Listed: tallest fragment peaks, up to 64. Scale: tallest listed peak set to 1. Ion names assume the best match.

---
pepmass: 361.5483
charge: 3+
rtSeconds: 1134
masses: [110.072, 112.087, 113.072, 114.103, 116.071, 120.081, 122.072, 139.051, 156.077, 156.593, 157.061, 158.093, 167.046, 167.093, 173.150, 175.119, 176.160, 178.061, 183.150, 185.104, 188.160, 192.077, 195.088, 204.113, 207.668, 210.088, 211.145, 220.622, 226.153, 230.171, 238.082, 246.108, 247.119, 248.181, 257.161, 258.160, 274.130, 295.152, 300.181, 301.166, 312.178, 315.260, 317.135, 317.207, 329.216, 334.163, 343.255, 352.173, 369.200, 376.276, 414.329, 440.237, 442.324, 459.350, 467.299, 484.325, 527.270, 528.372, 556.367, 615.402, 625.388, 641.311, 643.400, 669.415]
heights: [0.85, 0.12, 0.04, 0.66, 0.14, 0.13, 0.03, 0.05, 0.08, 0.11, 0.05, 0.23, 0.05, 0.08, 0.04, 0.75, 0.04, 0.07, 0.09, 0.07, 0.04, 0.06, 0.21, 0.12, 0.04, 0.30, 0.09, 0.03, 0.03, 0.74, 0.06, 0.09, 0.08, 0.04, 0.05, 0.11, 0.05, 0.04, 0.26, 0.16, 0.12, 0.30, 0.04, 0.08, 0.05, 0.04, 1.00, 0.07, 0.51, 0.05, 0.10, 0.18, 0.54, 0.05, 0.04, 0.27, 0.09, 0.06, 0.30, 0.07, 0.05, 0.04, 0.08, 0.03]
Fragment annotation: y(1) = 175.119; y(2) = 312.178; y(2)++ = 156.593; y(3) = 369.200; y(3)++ = 185.104; y(4) = 440.237; y(4)++ = 220.622; y(5) = 527.270; y(6) = 641.311; b(1) = 343.255; b(2) = 442.324; b(3) = 556.367; b(4) = 643.400; y(1)-NH3 = 158.093; y(2)-NH3 = 295.152; y(3)-NH3 = 352.173; b(4)-H2O = 625.388; a(1) = 315.260; a(2) = 414.329; a(3) = 528.372; a(4) = 615.402; int GH-CO = 167.093; int GH = 195.088; H immonium = 110.072; R-NH3 immonium = 112.087; cleaved tag = 230.171
Hits:
  [+229.1629]-LVNSAGHR (confidence 99%)
Molecular formula: C43[13C]4H80N15[15N]O13
Theoretical neutral mass: 1081.6195 Da
Precursor mass error: +3.3 ppm
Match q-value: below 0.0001
Source protein: Scavenger receptor cysteine-rich type 1 protein M130 (Cd163, Q2VLH6)
Location: 159-166
Organism: Mus musculus
Neutral mass: 1081.623 Da

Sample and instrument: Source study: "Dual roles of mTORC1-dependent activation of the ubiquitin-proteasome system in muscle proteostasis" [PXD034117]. The biological material was derived from Mus musculus. The sample: material: skeletal muscle. Protease used: trypsin. Recorded on Q Exactive HF.